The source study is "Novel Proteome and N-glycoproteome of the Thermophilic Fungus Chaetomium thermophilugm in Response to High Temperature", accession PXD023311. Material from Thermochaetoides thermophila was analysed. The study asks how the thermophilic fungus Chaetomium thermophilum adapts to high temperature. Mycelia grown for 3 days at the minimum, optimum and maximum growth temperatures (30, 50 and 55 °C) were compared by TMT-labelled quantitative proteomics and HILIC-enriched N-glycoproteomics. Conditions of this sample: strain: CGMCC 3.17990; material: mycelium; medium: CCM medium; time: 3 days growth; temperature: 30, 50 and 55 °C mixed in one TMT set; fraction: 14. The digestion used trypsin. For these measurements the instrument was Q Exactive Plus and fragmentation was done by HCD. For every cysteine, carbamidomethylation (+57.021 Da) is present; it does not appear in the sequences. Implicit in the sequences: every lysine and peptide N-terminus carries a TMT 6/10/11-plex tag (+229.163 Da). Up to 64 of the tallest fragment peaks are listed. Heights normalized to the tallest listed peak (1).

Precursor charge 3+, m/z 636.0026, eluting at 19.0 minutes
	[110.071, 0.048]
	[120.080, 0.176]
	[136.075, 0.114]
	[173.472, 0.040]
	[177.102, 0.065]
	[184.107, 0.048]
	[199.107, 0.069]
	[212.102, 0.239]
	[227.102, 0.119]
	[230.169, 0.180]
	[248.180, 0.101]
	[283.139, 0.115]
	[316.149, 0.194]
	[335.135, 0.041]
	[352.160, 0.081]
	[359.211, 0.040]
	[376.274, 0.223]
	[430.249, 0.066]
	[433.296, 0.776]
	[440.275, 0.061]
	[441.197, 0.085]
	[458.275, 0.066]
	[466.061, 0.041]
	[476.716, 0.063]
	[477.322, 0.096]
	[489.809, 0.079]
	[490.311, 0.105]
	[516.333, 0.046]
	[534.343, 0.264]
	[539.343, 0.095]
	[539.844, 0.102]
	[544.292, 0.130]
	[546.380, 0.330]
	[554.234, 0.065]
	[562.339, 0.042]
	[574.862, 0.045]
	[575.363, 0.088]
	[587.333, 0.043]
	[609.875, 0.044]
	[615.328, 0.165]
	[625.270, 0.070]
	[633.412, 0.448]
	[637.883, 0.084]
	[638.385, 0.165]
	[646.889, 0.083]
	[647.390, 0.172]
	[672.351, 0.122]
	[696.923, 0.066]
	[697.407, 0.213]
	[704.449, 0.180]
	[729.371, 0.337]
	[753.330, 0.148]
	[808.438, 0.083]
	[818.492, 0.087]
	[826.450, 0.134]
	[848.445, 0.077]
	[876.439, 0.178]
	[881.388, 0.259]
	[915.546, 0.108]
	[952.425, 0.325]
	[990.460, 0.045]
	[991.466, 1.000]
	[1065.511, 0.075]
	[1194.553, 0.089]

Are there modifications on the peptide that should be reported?
No reportable modification.

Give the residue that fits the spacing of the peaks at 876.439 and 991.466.
A difference of 115.027 is observed; it matches aspartate (D), residue mass 115.027.

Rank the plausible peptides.
EAGGAGGFDPNASIGK - near certain

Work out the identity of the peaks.
376.27 y1
433.30 y2
546.38 y3
633.41 y4
704.45 y5
818.49 y6
915.55 y7
458.28 y7++
359.21 b1
430.25 b2
544.29 b4
615.33 b5
672.35 b6
729.37 b7
876.44 b8
991.47 b9
587.33 a5
848.45 a8
184.11 int(PN-CO)
212.10 int(PN)
283.14 int(PNA)
120.08 Imm-F
230.17 cleaved tag

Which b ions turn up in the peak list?
b1, b2, b4, b5, b6, b7, b8 and b9.